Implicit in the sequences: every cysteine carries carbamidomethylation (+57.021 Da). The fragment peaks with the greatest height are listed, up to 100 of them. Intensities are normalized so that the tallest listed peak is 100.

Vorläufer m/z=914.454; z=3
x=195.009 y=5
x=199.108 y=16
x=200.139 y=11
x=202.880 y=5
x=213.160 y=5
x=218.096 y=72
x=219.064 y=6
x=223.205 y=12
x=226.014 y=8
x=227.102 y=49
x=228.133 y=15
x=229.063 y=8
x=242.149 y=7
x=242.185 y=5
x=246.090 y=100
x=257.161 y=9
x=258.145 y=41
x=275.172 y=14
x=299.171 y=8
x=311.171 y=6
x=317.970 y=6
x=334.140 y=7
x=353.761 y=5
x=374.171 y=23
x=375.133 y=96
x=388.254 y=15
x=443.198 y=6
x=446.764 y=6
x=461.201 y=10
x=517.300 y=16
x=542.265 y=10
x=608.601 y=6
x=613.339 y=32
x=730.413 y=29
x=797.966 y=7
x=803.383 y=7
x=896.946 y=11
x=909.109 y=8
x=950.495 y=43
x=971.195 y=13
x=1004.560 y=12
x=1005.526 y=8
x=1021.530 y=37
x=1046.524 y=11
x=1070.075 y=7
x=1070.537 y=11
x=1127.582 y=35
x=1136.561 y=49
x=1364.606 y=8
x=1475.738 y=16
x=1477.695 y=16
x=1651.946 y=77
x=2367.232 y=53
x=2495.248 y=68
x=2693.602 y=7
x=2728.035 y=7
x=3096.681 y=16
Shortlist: {"NMEIDEFLRSELKDAGYGGVEIQK": "99%"}
Modified residues: none | Molecular formula: C119H189N31O41S | Monoisotopic mass: 2740.3378 Da | Matched intensity: 56% | Source protein: Small ribosomal subunit protein uS3 (rps3p, A0A060HGH8) | Position in protein: 14-37 | Order not fixed by the main ion series: N1-M2, F7-E11, G16-Y17, G18-V20, Q23-K24
Fragment annotation: 218.096: a2 | 229.063: b2-NH3 | 242.149: int IQ | 242.185: int LK | 246.090: b2 | 257.161: y2-H2O | 258.145: y2-NH3 | 275.172: y2 | 375.133: b3 | 388.254: y3 | 517.300: y4 | 730.413: y7 | 950.495: y9 | 1005.526: y18++ | 1021.530: y10 | 1070.075: y19++ | 1127.582: y20++ | 1136.561: y11 | 1364.606: b11 | 1477.695: b12 | 2367.232: y21

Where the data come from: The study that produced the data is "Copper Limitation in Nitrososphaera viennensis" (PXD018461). The material is from Nitrososphaera viennensis EN76. Conditions of this sample: strain: EN76; material: cells; treatment: copper limitation (TETA chelator); time: 13 days; extract: TRIzol protein extract. The proteins were cleaved with trypsin. Data acquired on Q Exactive Plus. These are deconvoluted peaks, so an ion of higher charge, the precursor included, can appear at its 1+ m/z.